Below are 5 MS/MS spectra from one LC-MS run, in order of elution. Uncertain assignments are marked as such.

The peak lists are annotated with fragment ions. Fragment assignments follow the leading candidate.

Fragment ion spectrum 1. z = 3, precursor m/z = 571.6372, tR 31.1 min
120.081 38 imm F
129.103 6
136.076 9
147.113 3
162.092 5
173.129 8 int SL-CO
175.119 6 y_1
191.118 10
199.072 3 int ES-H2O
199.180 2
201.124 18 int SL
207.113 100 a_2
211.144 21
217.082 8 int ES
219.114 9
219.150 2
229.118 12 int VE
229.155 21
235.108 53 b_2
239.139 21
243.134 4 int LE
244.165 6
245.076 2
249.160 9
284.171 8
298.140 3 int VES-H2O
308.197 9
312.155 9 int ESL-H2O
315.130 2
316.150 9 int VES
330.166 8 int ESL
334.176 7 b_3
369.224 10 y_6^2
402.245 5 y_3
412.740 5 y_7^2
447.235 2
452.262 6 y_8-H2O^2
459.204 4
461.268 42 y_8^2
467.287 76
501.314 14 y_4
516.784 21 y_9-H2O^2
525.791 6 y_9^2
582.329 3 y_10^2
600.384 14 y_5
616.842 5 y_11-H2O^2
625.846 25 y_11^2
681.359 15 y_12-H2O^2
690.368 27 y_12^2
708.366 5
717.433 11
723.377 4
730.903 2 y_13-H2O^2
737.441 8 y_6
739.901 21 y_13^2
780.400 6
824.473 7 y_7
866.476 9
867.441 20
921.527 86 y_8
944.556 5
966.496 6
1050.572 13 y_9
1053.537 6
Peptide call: SFVESLEPSHVVQVR
Probability: 99%
Molecular formula: C76H121N21O24
Intensity explained: 68%
Taxon: Homo sapiens
Order not fixed by the main ion series: S1-F2, Q13-V14
Likely also present: FAVDETSVSGYIYHK (3+, m/z 572.61): y_1 147.113, b_2 219.114, y_2 284.171, y_3 447.235, y_6 780.400, y_7 867.441, y_9 1053.537

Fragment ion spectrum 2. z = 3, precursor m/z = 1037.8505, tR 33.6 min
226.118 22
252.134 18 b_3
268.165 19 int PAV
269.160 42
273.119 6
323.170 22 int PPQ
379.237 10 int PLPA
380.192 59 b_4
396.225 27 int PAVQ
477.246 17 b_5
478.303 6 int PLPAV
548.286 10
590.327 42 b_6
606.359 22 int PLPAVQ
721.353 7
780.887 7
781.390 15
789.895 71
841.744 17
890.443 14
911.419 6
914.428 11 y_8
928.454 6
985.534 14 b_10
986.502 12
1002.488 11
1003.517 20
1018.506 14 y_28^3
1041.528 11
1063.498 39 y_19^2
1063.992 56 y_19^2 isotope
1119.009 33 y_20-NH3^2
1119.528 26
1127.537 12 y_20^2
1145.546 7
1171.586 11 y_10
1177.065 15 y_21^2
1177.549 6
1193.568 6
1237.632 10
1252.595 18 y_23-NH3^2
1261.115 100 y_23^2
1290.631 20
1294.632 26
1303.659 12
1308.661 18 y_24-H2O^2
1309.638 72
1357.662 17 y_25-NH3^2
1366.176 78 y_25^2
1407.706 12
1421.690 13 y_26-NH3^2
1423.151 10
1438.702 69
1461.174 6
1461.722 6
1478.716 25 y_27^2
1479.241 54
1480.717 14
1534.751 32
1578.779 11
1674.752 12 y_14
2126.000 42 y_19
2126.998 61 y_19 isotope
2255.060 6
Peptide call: GPPQPLPAVQPSGPINMEETRPEGSYFSK picked at isotope +1
Probability: 90%
Molecular formula: C138H212N36O44S
Intensity explained: 55%
Taxon: Homo sapiens
Order not fixed by the main ion series: P7-A8, P11-I15, N16-E19, T20-R21, P22-K29

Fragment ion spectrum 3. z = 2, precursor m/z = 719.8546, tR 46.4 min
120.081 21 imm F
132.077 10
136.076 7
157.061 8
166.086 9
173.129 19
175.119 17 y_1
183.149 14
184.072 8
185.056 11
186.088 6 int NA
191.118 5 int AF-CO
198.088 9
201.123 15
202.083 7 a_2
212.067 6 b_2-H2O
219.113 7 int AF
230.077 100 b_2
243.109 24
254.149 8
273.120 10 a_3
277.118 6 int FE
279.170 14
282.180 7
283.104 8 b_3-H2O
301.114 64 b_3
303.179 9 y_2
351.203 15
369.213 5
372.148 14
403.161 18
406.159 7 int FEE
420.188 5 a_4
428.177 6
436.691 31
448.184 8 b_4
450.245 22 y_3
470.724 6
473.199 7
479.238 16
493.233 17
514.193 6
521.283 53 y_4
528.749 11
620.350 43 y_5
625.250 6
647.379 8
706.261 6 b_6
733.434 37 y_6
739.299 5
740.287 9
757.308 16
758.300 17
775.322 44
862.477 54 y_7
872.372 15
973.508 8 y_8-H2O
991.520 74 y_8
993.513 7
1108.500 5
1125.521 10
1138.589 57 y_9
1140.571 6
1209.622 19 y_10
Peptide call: N[Deamidated]NAFEELVAFQR
Probability: 55%
Competing matches: NN[Deamidated]AFEELVAFQR 45%
Taxon: Homo sapiens

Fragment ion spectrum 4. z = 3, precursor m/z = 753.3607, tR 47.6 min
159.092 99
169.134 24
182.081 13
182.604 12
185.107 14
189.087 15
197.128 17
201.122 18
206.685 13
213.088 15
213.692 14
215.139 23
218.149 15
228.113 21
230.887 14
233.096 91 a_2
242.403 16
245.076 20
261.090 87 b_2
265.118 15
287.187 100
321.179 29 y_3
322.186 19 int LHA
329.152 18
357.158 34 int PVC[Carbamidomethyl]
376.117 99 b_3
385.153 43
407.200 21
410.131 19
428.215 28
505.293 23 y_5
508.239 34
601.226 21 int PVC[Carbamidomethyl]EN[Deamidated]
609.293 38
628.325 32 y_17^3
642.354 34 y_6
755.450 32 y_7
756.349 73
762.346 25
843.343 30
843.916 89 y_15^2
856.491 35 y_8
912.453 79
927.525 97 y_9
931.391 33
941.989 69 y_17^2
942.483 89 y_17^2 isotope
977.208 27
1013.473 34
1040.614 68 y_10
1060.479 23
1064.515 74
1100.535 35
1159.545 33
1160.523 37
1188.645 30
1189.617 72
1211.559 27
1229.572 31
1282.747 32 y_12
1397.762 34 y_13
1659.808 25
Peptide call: MEDPVC[Carbamidomethyl]EN[Deamidated]EILATLHAISSK
Probability: 99%
Molecular formula: C95H156N24O35S2
Intensity explained: 43%
Taxon: Homo sapiens
Order not fixed by the main ion series: M1-E2, P4-V5, C6-E7, E9-I10, A16-I17, S18-K20

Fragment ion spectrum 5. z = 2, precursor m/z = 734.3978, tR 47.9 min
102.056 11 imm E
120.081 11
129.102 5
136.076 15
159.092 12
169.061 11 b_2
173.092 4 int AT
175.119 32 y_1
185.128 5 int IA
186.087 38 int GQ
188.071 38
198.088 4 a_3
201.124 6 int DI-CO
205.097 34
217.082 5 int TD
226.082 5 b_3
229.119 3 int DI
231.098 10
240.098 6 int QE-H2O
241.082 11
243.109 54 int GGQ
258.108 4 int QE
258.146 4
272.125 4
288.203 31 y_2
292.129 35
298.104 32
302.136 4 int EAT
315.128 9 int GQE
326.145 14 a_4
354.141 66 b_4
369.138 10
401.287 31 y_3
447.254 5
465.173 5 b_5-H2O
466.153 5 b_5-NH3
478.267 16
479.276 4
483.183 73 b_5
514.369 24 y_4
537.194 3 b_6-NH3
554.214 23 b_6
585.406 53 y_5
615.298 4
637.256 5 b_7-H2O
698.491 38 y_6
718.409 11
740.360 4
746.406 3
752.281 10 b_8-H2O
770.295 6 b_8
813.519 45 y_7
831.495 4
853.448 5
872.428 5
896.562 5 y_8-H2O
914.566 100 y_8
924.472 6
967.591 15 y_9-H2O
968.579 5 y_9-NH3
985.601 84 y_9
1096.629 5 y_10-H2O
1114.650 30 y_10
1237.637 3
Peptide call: [Gln->pyro-Glu]-QGGQEATDIALLLR
Probability: 90%
Molecular formula: C63H106N18O22
Intensity explained: 75%
Taxon: Homo sapiens
Order not fixed by the main ion series: Q1-G2

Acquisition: The sample material stems from Homo sapiens. Sample conditions: run type: fraction series; strain: Hep3B; material: cells; health: hepatocellular carcinoma; method: Q Exactive, data-dependent LC-MS/MS; fraction: fraction 6. Method used for fragmentation: HCD.